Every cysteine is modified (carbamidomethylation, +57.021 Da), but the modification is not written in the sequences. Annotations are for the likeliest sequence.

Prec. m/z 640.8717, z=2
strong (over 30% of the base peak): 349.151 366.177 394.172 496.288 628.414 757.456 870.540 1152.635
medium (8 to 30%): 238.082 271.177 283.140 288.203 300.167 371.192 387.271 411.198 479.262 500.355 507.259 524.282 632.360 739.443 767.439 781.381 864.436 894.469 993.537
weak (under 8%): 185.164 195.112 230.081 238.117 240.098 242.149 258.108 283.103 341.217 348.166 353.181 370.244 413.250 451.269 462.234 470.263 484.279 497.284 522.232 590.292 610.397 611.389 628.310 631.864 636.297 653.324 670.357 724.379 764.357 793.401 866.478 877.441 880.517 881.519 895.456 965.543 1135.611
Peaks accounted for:
- 240.098: int EQ-H2O
- 242.149: int QI
- 258.108: int EQ
- 271.177: y2-NH3
- 283.103: int D(-h2o)GQ
- 283.140: b3
- 288.203: y2
- 341.217: int QLV
- 353.181: int QIE-H2O
- 370.244: y3-NH3
- 371.192: int QIE
- 387.271: y3
- 394.172: b4-NH3
- 411.198: b4
- 470.263: int EQLV
- 484.279: int IEQL
- 496.288: a5
- 500.355: y4
- 507.259: b5-NH3
- 524.282: b5
- 611.389: y5-NH3
- 628.414: y5
- 631.864: prec-H2O++
- 632.360: prec-NH3++
- 636.297: b6-NH3
- 653.324: b6
- 739.443: y6-H2O
- 757.456: y6
- 764.357: b7-NH3
- 781.381: b7
- 870.540: y7
- 877.441: b8-NH3
- 894.469: b8
- 965.543: a9
- 993.537: b9
- 1135.611: y10-NH3
- 1152.635: y10
First choice: KD(-h2o)GQIEQLVLR
Confidence: 0.85
Modified residues: dehydration on D2
Matched intensity: 70%
Backbone bonds with an ion: 8 of 10
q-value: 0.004
Taxon: Homo sapiens
Observed mass: 1279.729 Da
Residues the ladder does not order: D2-G3, L10-R11

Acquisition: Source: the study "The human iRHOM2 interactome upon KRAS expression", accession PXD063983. The specimen is from Homo sapiens. Sample details: material: cells (anti-HA immunoprecipitate); genotype: HA-iRhom2 wild type; treatment: KRAS G12V expression; medium: DMEM high glucose with 10% FBS; extract: anti-HA pull-down, on-bead tryptic digest. The protein sample was treated with trypsin for digestion. Fragment spectra were generated by HCD and measured on Q Exactive.